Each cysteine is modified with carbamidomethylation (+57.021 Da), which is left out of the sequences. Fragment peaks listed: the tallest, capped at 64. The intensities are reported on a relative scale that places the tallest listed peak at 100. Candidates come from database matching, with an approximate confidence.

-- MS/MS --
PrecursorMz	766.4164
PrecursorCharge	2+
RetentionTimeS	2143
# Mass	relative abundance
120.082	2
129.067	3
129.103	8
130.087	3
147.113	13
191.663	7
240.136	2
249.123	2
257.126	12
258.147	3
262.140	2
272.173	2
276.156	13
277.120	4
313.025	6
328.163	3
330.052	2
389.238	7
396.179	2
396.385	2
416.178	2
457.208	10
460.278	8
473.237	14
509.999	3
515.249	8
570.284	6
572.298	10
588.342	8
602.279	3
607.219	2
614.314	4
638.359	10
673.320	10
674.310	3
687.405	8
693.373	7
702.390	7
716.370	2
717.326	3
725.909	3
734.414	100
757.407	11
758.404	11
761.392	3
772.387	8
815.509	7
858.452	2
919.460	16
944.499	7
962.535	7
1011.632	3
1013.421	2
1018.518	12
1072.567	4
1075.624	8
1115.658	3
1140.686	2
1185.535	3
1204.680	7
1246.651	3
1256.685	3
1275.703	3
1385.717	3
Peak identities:
y1	147.113
y2	276.156
y3	389.238
y4	460.278
y5	588.342
y6	687.405
y7	815.509
y8	962.535
y9	1075.624
y10	1204.680
y11	1275.703
y11++	638.359
y12++	702.390
b2	129.067
b3	257.126
b4	328.163
b5	457.208
b6	570.284
b7	717.326
b9	944.499
b10	1072.567
b11++	572.298
b12	1256.685
b13	1385.717
y1-H2O	129.103
y1-NH3	130.087
y2-H2O	258.147
y9-CH4SO	1011.632
y12-H2O++	693.373
prec-CH4SO++	734.414
prec-H2O++	757.407
Peptide matches:
- GAQAELM[+15.9949]KVQALEK (prob. 99%)
Elemental formula: C65H114N18O22S
Error: +7.0 ppm
Matched intensity: 67%
Bonds covered: 12 of 13
Source protein: Calcium/calmodulin-dependent protein kinase type IV (CAMK4, Q16566)
Position in protein: 389-402

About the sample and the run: The material is from Homo sapiens. Digest: trypsin. Fragmentation = HCD.